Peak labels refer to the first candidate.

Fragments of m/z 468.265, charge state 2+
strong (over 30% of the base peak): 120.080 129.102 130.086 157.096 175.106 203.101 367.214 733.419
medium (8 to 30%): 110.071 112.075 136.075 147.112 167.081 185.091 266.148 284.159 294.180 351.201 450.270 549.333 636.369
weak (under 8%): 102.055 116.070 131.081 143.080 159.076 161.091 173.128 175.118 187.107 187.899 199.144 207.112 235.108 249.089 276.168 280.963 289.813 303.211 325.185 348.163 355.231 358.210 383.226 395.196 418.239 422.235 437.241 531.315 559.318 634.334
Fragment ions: 147.112 y1 +K, 294.180 y2 +F, 351.201 y3 +G, 450.270 y4 +V, 549.333 y5 +V, 636.369 y6 +S, 733.419 y7 +P, 367.214 y7 2+, 203.101 b2 +TT, 129.102 y1-H2O, 130.086 y1-NH3, 276.168 y2-H2O, 358.210 y7-H2O 2+, 185.091 b2-H2O, 175.106 a2, 157.096 internal-VG, 187.107 internal-SV, 199.144 internal-VV, 266.148 internal-PSV-H2O, 284.159 internal-PSV, 383.226 internal-PSVV, 120.080 F immonium
Top hit: TTPSVVGFK, 99%
Monoisotopic mass: 934.5124 Da | Matched intensity: 76% | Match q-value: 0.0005 | Observed mass: 934.515 Da | Residues whose order the peaks leave open: none

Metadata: The proteins were cleaved with trypsin. Peptides were fragmented with HCD and the spectra were recorded on Q Exactive.